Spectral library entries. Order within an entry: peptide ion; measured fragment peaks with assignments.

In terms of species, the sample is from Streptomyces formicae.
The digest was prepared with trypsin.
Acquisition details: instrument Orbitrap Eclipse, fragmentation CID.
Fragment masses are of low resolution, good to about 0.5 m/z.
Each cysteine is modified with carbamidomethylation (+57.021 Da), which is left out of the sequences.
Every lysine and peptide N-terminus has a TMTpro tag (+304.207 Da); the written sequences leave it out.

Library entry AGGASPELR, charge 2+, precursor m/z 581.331
874.5 [1.00] [b7]
531.3 [0.65]
288.2 [0.57] [y2]
572.3 [0.55] [precursor-H2O^2]
1006.5 [0.48]
1005.5 [0.41]
572.8 [0.28]
788.5 [0.26]
1004.5 [0.25]
987.5 [0.25] [b8]
786.4 [0.25] [y8]
1007.5 [0.24]
1001.5 [0.24]
563.3 [0.24]
374.2 [0.19]
376.2 [0.18] [b1]
648.4 [0.18] [b5]
516.7 [0.15]
546.4 [0.14]
537.1 [0.13]
566.4 [0.12]
503.2 [0.11]
565.1 [0.11]
1003.5 [0.10]
932.5 [0.10]
551.3 [0.10]
573.3 [0.10]
574.3 [0.10]
561.4 [0.10] [b4]
1002.5 [0.09]
794.0 [0.08]
559.3 [0.08]
1000.5 [0.08]
588.3 [0.08]
569.4 [0.07]
560.3 [0.07]
563.9 [0.07]
517.2 [0.06]
305.2 [0.06]
497.3 [0.06] [y4-NH3]
175.1 [0.06] [y1]
857.4 [0.05]
348.2 [0.04] [a1]
793.4 [0.04]
322.2 [0.04]
789.5 [0.04]
875.4 [0.04] [b7 M+1]
357.2 [0.04]
792.8 [0.04]
271.2 [0.03] [y2-NH3]
433.2 [0.03] [b2]
481.2 [0.03]
481.8 [0.03]
230.1 [0.03]
719.4 [0.03]
494.3 [0.03]
846.4 [0.03] [a7]
784.9 [0.03]
710.3 [0.03]
988.5 [0.03] [b8 M+1]
729.3 [0.02]
377.2 [0.02] [b1 M+1]
630.4 [0.02] [b5-H2O]
425.7 [0.02]
709.3 [0.02]
491.3 [0.02]
356.2 [0.02]
792.3 [0.02]
959.4 [0.02]
791.9 [0.02]
791.5 [0.02]
425.2 [0.02]
1033.4 [0.02]
787.5 [0.02] [y8 M+1]
495.3 [0.02]
477.0 [0.02]
340.1 [0.02]
490.3 [0.02]
381.5 [0.02]
482.2 [0.02]
321.1 [0.02]
684.9 [0.02]
482.6 [0.02]
1032.5 [0.02]
227.2 [0.02]
989.5 [0.02]
711.3 [0.02]
323.2 [0.02]
1035.6 [0.02]
930.4 [0.02]
437.9 [0.01]
417.1 [0.01]
878.3 [0.01]
986.7 [0.01]
933.3 [0.01]
374.8 [0.01]
771.4 [0.01]
336.2 [0.01]
601.3 [0.01]
1034.5 [0.01]
Reliability: 99%

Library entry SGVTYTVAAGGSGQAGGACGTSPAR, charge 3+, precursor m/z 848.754
831.3 [1.00]
544.8 [0.34]
785.4 [0.29]
758.4 [0.27]
807.1 [0.26]
767.4 [0.25]
545.3 [0.22]
834.9 [0.22] [b16^2]
858.5 [0.19]
796.4 [0.17]
832.4 [0.17]
805.4 [0.17]
806.4 [0.16]
708.4 [0.16]
814.5 [0.14]
708.9 [0.14]
859.5 [0.14]
933.5 [0.13] [y10]
789.0 [0.13]
759.0 [0.13]
969.5 [0.12]
722.8 [0.12]
723.3 [0.12]
1154.7 [0.12] [b9]
816.9 [0.12] [y19^2]
796.9 [0.11]
1457.7 [0.11]
1456.8 [0.11]
1073.5 [0.10]
547.4 [0.10]
1058.5 [0.10] [b21^2]
826.9 [0.10]
744.2 [0.10]
749.4 [0.10]
934.5 [0.10] [y10 M+1]
813.3 [0.10]
584.2 [0.10]
968.5 [0.10]
1150.5 [0.10] [b23^2]
430.3 [0.10] [y4]
1084.0 [0.09]
803.2 [0.09]
787.4 [0.09]
1155.6 [0.09] [b9 M+1]
837.0 [0.09]
548.3 [0.09]
1130.6 [0.08]
1012.6 [0.08] [b7]
504.2 [0.08]
400.2 [0.08]
1129.6 [0.08]
817.4 [0.08]
818.3 [0.08]
651.3 [0.07]
703.4 [0.07]
343.2 [0.07] [y3]
1073.0 [0.07]
658.2 [0.07]
827.4 [0.07]
782.6 [0.07]
813.8 [0.07]
498.3 [0.07]
775.3 [0.07]
815.4 [0.07]
789.5 [0.06]
709.3 [0.06]
753.9 [0.06]
876.5 [0.06] [y9]
542.8 [0.06]
1458.7 [0.06]
647.3 [0.06]
1013.5 [0.06] [b7 M+1]
588.3 [0.06] [y6]
1004.5 [0.06] [y11]
1059.0 [0.05]
1093.0 [0.05]
542.4 [0.05]
1193.2 [0.05]
1194.5 [0.05]
1195.1 [0.05]
970.4 [0.05]
401.2 [0.05]
1576.8 [0.05]
1186.1 [0.05]
1083.6 [0.04] [b8]
1089.7 [0.04]
1084.6 [0.04]
929.4 [0.04]
1088.7 [0.04]
1093.4 [0.04]
1277.6 [0.04]
577.9 [0.04]
599.3 [0.04]
569.3 [0.04]
1577.8 [0.04]
639.3 [0.04]
974.5 [0.04]
634.9 [0.04]
536.2 [0.04]
657.4 [0.04]
Reliability: 98%

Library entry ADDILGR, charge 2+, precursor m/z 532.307
458.3 [1.00] [y4]
606.3 [0.88] [b3]
523.3 [0.46] [precursor-H2O^2]
573.3 [0.45] [y5]
491.3 [0.39] [b2]
906.5 [0.28]
903.4 [0.28]
909.4 [0.27]
905.5 [0.26]
908.5 [0.23]
832.5 [0.21] [b5]
479.8 [0.18]
505.8 [0.18]
719.4 [0.16] [b4]
904.4 [0.14]
451.3 [0.13]
497.1 [0.13]
907.4 [0.13]
514.2 [0.12]
889.4 [0.11] [b6]
497.6 [0.11]
511.3 [0.08]
517.1 [0.08]
504.3 [0.08]
376.2 [0.07] [b1]
520.6 [0.07]
494.7 [0.07]
461.3 [0.07]
475.3 [0.07]
745.3 [0.07]
628.4 [0.07]
467.7 [0.07]
521.3 [0.06]
523.9 [0.06]
488.3 [0.06]
688.4 [0.06] [y6]
506.3 [0.06]
637.4 [0.05]
469.2 [0.05]
834.4 [0.05]
495.9 [0.05]
518.1 [0.05]
418.3 [0.05]
559.2 [0.05]
515.2 [0.05]
489.3 [0.04]
510.3 [0.04]
509.8 [0.04]
452.3 [0.04]
509.3 [0.04]
230.2 [0.04]
215.1 [0.04] [y2-NH3]
902.4 [0.04]
516.3 [0.04]
232.1 [0.04] [y2]
695.3 [0.04]
515.8 [0.04]
516.7 [0.04]
459.3 [0.03] [y4 M+1]
175.2 [0.03] [y1]
695.8 [0.03]
489.7 [0.03]
496.6 [0.03]
404.3 [0.03]
605.2 [0.03]
655.2 [0.03]
861.5 [0.03]
720.4 [0.03]
719.9 [0.03]
345.2 [0.03]
382.3 [0.03]
717.8 [0.03]
638.1 [0.02]
319.2 [0.02]
696.3 [0.02]
388.3 [0.02]
274.6 [0.02]
932.4 [0.02]
937.4 [0.02]
907.8 [0.02]
934.4 [0.02]
750.8 [0.02]
607.3 [0.02] [b3 M+1]
651.4 [0.02]
328.2 [0.02] [y3-NH3]
736.3 [0.02]
903.1 [0.02]
643.2 [0.02]
744.8 [0.02]
888.6 [0.02]
638.7 [0.02]
711.2 [0.02]
886.3 [0.02]
744.4 [0.02]
158.0 [0.02]
187.1 [0.02]
759.4 [0.02]
655.8 [0.02]
632.6 [0.02]
604.2 [0.02]
Reliability: 99%